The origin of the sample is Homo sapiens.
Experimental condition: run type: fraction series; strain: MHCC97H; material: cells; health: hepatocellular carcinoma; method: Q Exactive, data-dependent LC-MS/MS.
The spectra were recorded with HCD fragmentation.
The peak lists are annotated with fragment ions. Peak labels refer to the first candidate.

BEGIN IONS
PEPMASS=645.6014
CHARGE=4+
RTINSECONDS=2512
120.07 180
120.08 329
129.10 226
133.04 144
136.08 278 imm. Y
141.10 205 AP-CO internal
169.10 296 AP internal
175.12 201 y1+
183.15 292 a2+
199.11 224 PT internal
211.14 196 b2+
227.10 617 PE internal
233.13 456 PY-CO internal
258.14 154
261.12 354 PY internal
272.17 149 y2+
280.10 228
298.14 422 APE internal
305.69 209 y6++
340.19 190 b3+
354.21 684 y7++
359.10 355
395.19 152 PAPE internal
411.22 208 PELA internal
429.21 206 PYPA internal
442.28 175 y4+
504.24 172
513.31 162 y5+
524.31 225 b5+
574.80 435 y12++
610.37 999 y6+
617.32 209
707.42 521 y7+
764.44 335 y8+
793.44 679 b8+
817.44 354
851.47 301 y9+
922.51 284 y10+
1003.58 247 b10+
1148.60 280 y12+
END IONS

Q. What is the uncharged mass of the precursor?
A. 2578.376 Da, found by subtracting 1.00728 from the m/z and multiplying the difference by 4.

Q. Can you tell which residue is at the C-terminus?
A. Arginine [R].

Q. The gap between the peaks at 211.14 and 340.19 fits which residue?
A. The gap amounts to 129.05; the matching residue is glutamate (E) at residue mass 129.04.

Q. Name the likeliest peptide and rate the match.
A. LPELAPTAPLPYPAPEASGPPAVAPR, high

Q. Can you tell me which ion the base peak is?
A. The signal at m/z 610.37 is annotated y6+: the last 6 residues (PAVAPR), charge 1+.

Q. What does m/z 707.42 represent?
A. Ion: y7+. m/z: 707.42. Corresponds to the last 7 residues (PPAVAPR), charge 1+.

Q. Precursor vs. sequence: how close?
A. Since the calculated m/z is 645.6022, the error works out to -1.2 ppm.